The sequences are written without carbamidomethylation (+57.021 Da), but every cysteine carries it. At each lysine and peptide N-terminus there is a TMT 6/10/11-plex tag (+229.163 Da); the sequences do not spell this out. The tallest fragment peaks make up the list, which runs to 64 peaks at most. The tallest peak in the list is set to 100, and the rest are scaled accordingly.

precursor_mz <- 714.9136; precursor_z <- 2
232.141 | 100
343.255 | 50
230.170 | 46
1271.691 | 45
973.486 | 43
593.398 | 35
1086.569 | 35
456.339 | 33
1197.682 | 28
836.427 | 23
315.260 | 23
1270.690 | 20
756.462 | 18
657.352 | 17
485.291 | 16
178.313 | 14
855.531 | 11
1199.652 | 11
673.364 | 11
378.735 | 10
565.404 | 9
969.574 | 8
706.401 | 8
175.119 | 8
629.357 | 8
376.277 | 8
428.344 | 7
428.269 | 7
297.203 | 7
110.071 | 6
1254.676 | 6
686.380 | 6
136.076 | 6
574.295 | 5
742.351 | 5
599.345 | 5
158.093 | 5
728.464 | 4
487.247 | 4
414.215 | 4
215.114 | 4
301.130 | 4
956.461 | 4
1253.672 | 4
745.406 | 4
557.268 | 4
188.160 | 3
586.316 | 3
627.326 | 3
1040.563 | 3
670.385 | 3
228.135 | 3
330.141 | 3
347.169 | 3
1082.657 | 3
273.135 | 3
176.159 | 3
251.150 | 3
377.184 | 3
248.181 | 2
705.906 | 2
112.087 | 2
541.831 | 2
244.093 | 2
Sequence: LIHYVNLDGR
Est. probability: 0.99
Elemental formula: C62[13C]4H106N17[15N]O17
Calculated mass: 1427.8088 Da
Mass error: +2.7 ppm
Measured neutral mass: 1427.813 Da
Stretches of unproven order: none
Assigned peaks:
175.119 y_1
232.141 y_2
347.169 y_3
574.295 y_5
673.364 y_6
836.427 y_7
973.486 y_8
487.247 y_8²⁺
1086.569 y_9
343.255 b_1
456.339 b_2
593.398 b_3
756.462 b_4
855.531 b_5
428.269 b_5²⁺
969.574 b_6
485.291 b_6²⁺
1082.657 b_7
541.831 b_7²⁺
1197.682 b_8
599.345 b_8²⁺
158.093 y_1-NH3
215.114 y_2-NH3
330.141 y_3-NH3
557.268 y_5-NH3
956.461 y_8-NH3
315.260 a_1
428.344 a_2
565.404 a_3
728.464 a_4
705.906 parent-H2O²⁺
706.401 parent-NH3²⁺
228.135 internal NL
251.150 internal IH
273.135 internal HY-CO
301.130 internal HY
377.184 internal YVN
414.215 internal IHY
110.071 Imm-H
112.087 Imm-R-NH3
136.076 Imm-Y
230.170 whole tag

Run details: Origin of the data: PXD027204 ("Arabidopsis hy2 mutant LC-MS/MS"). Source organism: Arabidopsis thaliana. Sample conditions: strain: Col-4; material: seedlings; genotype: wild type; medium: half-strength Murashige and Skoog, 1% sucrose, agar; fraction: 5. Protein cleavage by trypsin. MS/MS on Orbitrap Fusion Lumos, fragmentation by HCD.